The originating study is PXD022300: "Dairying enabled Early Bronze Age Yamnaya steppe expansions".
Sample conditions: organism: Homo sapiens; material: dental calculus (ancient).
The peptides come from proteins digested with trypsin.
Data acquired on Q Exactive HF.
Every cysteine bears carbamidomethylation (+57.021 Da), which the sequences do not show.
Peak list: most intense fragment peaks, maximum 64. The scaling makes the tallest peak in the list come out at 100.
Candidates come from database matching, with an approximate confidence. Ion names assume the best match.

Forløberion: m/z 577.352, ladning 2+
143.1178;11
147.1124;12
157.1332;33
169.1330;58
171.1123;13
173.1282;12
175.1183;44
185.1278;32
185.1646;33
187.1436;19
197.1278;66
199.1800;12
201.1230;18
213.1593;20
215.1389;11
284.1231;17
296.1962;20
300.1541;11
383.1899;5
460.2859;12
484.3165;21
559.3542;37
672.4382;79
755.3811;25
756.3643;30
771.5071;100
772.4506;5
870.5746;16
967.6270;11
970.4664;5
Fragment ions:
- 157.1332: internal-IA-CO
- 169.1330: internal-PV-CO
- 173.1282: internal-VT-CO
- 175.1183: y1
- 185.1278: internal-IA
- 185.1646: internal-VL-CO
- 187.1436: internal-TI-CO
- 197.1278: internal-PV
- 201.1230: internal-VT
- 213.1593: internal-VL
- 215.1389: internal-TI
- 284.1231: b3
- 296.1962: internal-PVV
- 383.1899: b4
- 460.2859: y4
- 484.3165: y9++
- 559.3542: y5
- 672.4382: y6
- 771.5071: y7
- 870.5746: y8
- 967.6270: y9
Candidate peptides:
1. DAPVVLVTIAR: very high
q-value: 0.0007 | Measured neutral mass: 1152.689 Da